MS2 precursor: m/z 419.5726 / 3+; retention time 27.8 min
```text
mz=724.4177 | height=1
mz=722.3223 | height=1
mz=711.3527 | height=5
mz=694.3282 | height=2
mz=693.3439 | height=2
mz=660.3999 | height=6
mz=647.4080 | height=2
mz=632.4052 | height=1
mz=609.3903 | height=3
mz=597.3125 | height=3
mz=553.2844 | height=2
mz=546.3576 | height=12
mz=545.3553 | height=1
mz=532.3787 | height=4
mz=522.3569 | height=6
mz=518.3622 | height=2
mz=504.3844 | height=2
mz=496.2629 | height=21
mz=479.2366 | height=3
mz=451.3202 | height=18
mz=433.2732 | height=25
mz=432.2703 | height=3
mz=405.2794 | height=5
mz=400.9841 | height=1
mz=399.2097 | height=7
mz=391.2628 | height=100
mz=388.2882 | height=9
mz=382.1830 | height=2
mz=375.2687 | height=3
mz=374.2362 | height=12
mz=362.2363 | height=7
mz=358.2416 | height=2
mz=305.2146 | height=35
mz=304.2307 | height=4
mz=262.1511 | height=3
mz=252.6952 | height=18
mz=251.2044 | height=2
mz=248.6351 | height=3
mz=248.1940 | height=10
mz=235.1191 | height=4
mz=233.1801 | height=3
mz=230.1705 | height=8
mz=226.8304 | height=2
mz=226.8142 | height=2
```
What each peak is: {"tag ion": 305.21, "b2": 433.27, "y4": 496.26, "b3": 546.36, "b1": 362.24, "y3": 399.21, "b4": 660.40, "y6": 711.35, "a2": 405.28, "y2": 262.15, "y5": 597.31, "y4++": 248.64, "y4-NH3": 479.24, "a3": 518.36, "y6-NH3": 694.33, "y6-H2O": 693.34, "y3-NH3": 382.18, "a4": 632.41}
Rank 1: [TMTpro]-GAINTPHSR
Conf.: 0.99
Precursor error: +0.2 ppm | Share of listed intensity explained: 39% | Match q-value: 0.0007 | Protein: ATP synthase subunit alpha (atpA, Q6MGM5)

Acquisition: Sample species: Bdellovibrio bacteriovorus HD100. Experimental condition: strain: HD100 and K-12 MG1655; material: cell pellet; genotype: wild type; medium: Ca/HEPES buffer. Digestion enzyme: trypsin. Spectra were acquired on Orbitrap Fusion Lumos.